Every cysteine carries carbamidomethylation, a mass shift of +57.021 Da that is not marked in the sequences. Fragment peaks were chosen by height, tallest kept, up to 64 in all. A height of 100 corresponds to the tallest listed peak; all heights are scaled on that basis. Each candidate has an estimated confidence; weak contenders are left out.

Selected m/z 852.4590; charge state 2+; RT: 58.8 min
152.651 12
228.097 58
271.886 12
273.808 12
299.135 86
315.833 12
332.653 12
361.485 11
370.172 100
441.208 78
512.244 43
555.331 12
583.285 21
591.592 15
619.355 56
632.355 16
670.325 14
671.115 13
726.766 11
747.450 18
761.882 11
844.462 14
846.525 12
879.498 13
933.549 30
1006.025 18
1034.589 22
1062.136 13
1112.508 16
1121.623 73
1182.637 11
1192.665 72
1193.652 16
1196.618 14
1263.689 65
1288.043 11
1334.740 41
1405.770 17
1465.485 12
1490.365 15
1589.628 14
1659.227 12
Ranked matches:
* (+27.99)-QAAAAAASTSVKPIFSR | probable
Chemical formula: C74H122N22O24 | Precursor mass error: +1.9 ppm | Matched intensity: 71% | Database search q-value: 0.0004 | Source protein: NADH dehydrogenase [ubiquinone] 1 alpha subcomplex subunit 6 (Ndufa6, Q9CQZ5) | Location: 10-26 | Taxon: Mus musculus | Observed mass: 1702.903 Da | Order taken from the database: Q1-A2, P13-R17
Fragment assignments: 228.097 b2; 299.135 b3; 370.172 b4; 441.208 b5; 512.244 b6; 583.285 b7; 619.355 y5; 632.355 y12++; 747.450 y6; 846.525 y7; 933.549 y8; 1034.589 y9; 1121.623 y10; 1192.665 y11; 1263.689 y12; 1334.740 y13; 1405.770 y14

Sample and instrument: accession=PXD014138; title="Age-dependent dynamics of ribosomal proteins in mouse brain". Taxonomy: Mus musculus. Recorded for this sample: strain: CD-1 IGS. Digestion of the proteins employed trypsin. MS instrument: Orbitrap Fusion.